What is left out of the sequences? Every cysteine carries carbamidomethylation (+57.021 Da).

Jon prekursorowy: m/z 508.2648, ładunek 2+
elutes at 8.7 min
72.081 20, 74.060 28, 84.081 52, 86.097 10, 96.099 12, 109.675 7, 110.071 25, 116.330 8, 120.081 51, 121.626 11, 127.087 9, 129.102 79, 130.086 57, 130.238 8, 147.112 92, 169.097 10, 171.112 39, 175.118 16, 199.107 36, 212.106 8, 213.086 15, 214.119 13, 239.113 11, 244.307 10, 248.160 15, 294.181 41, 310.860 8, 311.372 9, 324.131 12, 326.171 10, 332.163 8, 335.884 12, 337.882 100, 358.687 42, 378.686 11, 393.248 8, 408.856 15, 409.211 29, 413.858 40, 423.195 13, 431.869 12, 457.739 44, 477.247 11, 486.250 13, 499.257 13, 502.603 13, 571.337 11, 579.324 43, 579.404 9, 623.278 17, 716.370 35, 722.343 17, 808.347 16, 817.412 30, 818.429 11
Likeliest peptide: TPTHGEVFK, probability 0.99
Elemental formula: C46H70N12O14 | Backbone bonds with an ion: 6 of 8 | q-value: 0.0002 | Protein's organism: Aspergillus brasiliensis | Measured neutral mass: 1014.515 Da
Interpreted peaks: 147.112 y1, 129.102 y1-H2O, 130.086 y1-NH3, 84.081 K-NH3 immonium, 120.081 F immonium, 457.739 y8++, 358.687 y6++, 294.181 y2, 171.112 a2, 199.107 b2, 716.370 y6, 817.412 y7, 409.211 y7++, 74.060 a1, 110.071 H immonium, 72.081 V immonium, 623.278 b6, 722.343 b7, 499.257 p-H2O++, 423.195 int(HGEV), 324.131 int(HGE), 239.113 int(TH), 393.248 y3

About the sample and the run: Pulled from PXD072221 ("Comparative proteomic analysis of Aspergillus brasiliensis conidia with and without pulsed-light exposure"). Organism: Aspergillus brasiliensis CBS 101740. Experimental condition: strain: CBS 101740; material: conidia; treatment: pulsed light; dose: 1.24 J/cm2. Enzyme used for proteolysis: trypsin. Measured on Q Exactive HF.